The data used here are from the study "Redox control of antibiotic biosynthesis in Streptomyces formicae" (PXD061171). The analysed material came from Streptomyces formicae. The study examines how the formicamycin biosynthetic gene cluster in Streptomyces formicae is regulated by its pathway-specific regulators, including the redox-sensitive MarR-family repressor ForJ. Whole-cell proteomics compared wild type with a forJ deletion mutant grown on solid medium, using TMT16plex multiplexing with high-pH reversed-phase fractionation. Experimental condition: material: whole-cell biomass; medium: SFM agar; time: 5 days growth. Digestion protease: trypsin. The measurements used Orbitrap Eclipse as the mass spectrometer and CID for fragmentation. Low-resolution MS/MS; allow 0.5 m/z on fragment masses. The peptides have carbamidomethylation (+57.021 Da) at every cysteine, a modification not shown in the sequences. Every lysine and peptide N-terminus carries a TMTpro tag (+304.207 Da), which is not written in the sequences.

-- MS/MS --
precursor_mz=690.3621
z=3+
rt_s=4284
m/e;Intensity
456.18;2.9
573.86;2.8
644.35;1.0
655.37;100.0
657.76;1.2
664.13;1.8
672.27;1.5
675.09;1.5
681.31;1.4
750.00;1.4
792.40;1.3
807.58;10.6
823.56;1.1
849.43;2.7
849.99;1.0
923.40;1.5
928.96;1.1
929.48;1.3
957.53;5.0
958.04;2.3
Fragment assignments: 456.18 = y4, 573.86 = b8^2, 807.58 = b13^2, 957.53 = b16^2
Sequence: IAVSAERDPAALDWGGH (90%)
Mods: only the fixed ones
Formula: C85[13C]7H142N24[15N]2O28
Monoisotopic mass: 2068.0662 Da
Error: -0.9 ppm
Backbone bonds with an ion: 3 of 16
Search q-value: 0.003
Source protein: NAD-dependent glyceraldehyde-3-phosphate dehydrogenase (KY5_7208, A0A291QL37)
Order taken from the database: I1-D8, P9-D13, W14-G16